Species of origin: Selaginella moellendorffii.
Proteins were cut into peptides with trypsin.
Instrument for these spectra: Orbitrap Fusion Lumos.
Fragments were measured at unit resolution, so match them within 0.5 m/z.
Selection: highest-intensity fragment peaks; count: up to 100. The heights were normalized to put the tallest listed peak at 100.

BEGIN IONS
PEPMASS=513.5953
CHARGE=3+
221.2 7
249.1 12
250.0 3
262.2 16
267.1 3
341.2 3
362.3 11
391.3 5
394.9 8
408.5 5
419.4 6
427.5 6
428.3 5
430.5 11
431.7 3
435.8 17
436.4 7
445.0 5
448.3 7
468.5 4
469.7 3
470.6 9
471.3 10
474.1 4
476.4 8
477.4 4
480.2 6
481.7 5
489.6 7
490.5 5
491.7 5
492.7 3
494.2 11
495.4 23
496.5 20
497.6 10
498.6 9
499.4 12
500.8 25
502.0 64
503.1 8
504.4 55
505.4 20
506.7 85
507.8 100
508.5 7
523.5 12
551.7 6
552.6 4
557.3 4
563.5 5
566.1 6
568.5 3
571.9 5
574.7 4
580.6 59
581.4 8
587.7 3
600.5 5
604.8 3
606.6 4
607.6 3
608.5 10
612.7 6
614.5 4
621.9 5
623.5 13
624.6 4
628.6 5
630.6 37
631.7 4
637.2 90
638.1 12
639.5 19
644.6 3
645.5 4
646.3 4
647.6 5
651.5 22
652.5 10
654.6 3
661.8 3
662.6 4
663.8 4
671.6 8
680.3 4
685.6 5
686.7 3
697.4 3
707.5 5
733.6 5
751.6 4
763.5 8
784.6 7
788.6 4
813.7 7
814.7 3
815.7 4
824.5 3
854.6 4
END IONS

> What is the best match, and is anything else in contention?
EHLNSVAHFLESR (prob. 99%)

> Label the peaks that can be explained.
262.2 -> y2, 391.3 -> y3, 504.4 -> y4, 651.5 -> y5, 788.6 -> y6, 430.5 -> y7(2+), 523.5 -> y9(2+), 580.6 -> y10(2+), 637.2 -> y11(2+), 267.1 -> b2, 494.2 -> b4, 751.6 -> b7, 639.5 -> b11(2+), 249.1 -> b2-18, 362.3 -> b3-18, 435.8 -> b8-18(2+), 630.6 -> b11-18(2+), 507.8 -> parent-18(3+), 505.4 -> y4 isotope, 652.5 -> y5 isotope

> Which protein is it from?
Beta'-coat protein (SELMODRAFT_77968, D8QUM2), residues 611 to 623; it is shared, with other genes numbering 1.

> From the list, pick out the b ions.
b2, b4, b7 and b11.